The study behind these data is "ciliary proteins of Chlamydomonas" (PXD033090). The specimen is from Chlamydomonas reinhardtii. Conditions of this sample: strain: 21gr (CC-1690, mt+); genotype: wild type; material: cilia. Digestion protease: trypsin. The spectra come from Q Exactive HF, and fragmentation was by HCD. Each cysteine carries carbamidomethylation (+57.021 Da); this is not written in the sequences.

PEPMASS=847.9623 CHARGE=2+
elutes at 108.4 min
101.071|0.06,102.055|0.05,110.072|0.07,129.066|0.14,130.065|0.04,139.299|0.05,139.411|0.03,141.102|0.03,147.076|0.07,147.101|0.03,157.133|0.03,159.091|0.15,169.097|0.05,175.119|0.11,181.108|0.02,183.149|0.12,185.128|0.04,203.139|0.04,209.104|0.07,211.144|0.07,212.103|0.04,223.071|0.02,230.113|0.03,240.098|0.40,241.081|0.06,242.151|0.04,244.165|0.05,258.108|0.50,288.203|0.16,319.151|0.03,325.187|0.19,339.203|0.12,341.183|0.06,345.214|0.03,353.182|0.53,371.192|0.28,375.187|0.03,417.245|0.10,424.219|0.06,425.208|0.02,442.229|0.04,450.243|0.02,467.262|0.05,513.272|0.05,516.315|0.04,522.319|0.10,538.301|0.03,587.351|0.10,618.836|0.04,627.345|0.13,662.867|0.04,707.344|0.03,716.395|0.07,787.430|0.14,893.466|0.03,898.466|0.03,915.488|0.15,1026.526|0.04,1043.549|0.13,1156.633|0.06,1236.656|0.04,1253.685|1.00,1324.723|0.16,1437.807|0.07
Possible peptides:
  EQLAPLQQAEAVEIR	0.99
Matched intensity: 80%; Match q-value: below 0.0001; Observed mass: 1693.910 Da; Residues whose order the peaks leave open: E1-Q2
Ion assignments: 175.119 (y1), 288.203 (y2), 417.245 (y3), 516.315 (y4), 587.351 (y5), 716.395 (y6), 787.430 (y7), 915.488 (y8), 1043.549 (y9), 1156.633 (y10), 1253.685 (y11), 627.345 (y11^2), 1324.723 (y12), 662.867 (y12^2), 1437.807 (y13), 258.108 (b2), 371.192 (b3), 442.229 (b4), 898.466 (y8-NH3), 1026.526 (y9-NH3), 513.272 (y9-H2O^2), 1236.656 (y11-NH3), 618.836 (y11-NH3^2), 240.098 (b2-H2O), 241.081 (b2-NH3), 353.182 (b3-H2O), 424.219 (b4-H2O), 425.208 (b4-NH3), 102.055 (a1), 230.113 (a2), 141.102 (internal AP-CO), 157.133 (internal LA-CO), 169.097 (internal AP), 183.149 (internal PL-CO), 185.128 (internal LA), 211.144 (internal PL), 242.151 (internal QL), 339.203 (internal PLQ), 467.262 (internal PLQQ), 538.301 (internal PLQQA), 101.071 (Q immonium)